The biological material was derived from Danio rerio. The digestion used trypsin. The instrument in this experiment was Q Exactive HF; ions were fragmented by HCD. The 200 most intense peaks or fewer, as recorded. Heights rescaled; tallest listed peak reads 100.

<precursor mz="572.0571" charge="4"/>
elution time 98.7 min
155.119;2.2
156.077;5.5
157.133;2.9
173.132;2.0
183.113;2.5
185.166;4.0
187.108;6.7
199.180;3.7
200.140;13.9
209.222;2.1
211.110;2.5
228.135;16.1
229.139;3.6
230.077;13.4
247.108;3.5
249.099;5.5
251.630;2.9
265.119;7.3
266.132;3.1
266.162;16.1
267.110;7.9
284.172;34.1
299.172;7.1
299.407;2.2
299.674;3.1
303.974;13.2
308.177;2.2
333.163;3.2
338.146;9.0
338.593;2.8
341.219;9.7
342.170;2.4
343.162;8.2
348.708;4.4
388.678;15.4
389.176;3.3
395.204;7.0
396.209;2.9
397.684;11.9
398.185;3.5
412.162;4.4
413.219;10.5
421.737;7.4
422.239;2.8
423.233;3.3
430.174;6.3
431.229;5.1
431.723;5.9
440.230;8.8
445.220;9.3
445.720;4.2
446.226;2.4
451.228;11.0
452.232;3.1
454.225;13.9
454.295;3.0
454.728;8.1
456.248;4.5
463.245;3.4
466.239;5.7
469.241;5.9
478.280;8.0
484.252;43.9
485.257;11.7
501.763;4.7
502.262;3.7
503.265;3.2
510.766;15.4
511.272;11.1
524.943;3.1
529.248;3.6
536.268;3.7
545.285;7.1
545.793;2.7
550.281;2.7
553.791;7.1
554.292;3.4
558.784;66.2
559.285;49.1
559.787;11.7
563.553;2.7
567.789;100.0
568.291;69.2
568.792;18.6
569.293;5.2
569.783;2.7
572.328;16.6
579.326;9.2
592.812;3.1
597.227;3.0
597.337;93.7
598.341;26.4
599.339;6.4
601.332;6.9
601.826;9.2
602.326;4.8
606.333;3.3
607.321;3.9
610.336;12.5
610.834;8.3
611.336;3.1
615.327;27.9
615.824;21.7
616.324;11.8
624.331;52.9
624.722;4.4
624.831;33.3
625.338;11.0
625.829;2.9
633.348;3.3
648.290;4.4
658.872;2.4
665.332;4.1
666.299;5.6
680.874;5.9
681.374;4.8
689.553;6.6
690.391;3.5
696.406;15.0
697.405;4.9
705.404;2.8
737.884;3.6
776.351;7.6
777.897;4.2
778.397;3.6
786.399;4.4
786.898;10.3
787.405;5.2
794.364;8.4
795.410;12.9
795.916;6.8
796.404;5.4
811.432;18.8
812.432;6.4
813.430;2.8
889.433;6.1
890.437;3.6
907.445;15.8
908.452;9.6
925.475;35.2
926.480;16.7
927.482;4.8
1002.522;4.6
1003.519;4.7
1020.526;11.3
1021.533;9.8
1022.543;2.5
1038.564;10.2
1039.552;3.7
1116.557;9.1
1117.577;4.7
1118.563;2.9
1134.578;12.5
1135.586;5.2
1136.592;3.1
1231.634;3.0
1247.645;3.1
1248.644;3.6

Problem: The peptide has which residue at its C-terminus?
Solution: It is lysine (K).

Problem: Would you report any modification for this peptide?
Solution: No, none to report.

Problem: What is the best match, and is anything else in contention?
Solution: {"EYHVHQLLNILNDVLAEHK": "almost certain, 99%"}

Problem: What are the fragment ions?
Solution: 200.140 int(LN-CO), 228.135 int(LN), 229.139 int(LN) iso1, 230.077 int(ND), 249.099 int(EH-H2O), 265.119 a2, 266.162 y2-H2O, 267.110 int(EH), 284.172 y2, 299.172 y5²⁺, 299.674 y5²⁺ iso1, 338.146 int(AEH), 341.219 int(LLN), 343.162 int(LND), 348.708 y6²⁺, 388.678 b6-H2O²⁺, 389.176 b6-H2O²⁺ iso1, 395.204 y3-H2O, 396.209 y3-H2O iso1, 397.684 b6²⁺, 398.185 b6²⁺ iso1, 412.162 b3-H2O, 413.219 y3, 430.174 b3, 445.220 b7-H2O²⁺, 445.720 b7-H2O²⁺ iso1, 446.226 b7-H2O²⁺ iso2, 451.228 int(LAEH), 452.232 int(LAEH) iso1, 454.225 b7²⁺, 454.728 b7²⁺ iso1, 456.248 int(ILND), 463.245 y8²⁺, 466.239 y4-H2O, 478.280 int(VHQL), 484.252 y4, 485.257 y4 iso1, 501.763 b8-H2O²⁺, 502.262 b8-H2O²⁺ iso1, 510.766 b8²⁺, 511.272 b8²⁺ iso1, 529.248 b4, 558.784 b9-H2O²⁺, 559.285 b9-H2O²⁺ iso1, 559.787 b9-H2O²⁺ iso2, 567.789 b9²⁺, 568.291 b9²⁺ iso1, 568.792 b9²⁺ iso2, 569.293 b9²⁺ iso3, 579.326 y5-H2O, 597.337 y5, 598.341 y5 iso1, 599.339 y5 iso2, 601.332 b15³⁺, 615.327 b10-H2O²⁺, 615.824 b10-H2O²⁺ iso1, 616.324 b10-H2O²⁺ iso2, 624.331 b10²⁺, 624.831 b10²⁺ iso1, 625.338 b10²⁺ iso2, 633.348 y11²⁺, 648.290 b5-H2O, 666.299 b5, 680.874 b11²⁺, 681.374 b11²⁺ iso1, 696.406 y6, 697.405 y6 iso1, 776.351 b6-H2O, 786.399 b13-H2O²⁺, 786.898 b13-NH3²⁺, 787.405 b13-NH3²⁺ iso1, 794.364 b6, 795.410 b13²⁺, 795.916 b13²⁺ iso1, 811.432 y7, 812.432 y7 iso1, 813.430 y7 iso2, 889.433 b7-H2O, 890.437 b7-H2O iso1, 907.445 b7, 908.452 b7 iso1, 925.475 y8, 926.480 y8 iso1, 927.482 y8 iso2, 1002.522 b8-H2O, 1003.519 b8-H2O iso1, 1020.526 b8, 1021.533 b8 iso1, 1022.543 b8 iso2, 1038.564 y9, 1116.557 b9-H2O, 1134.578 b9, 1135.586 b9 iso1, 1136.592 b9 iso2, 1247.645 b10, 1248.644 y11-NH3

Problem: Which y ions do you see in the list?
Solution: y2, y3, y4, y5, y6, y7, y8, y9 and y11.

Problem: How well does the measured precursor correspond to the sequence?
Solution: The computed m/z is 572.0564; the error is therefore +1.3 ppm.

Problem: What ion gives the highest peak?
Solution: The identity of the m/z 567.789 peak is b9²⁺: the first 9 residues (EYHVHQLLN), charge 2+.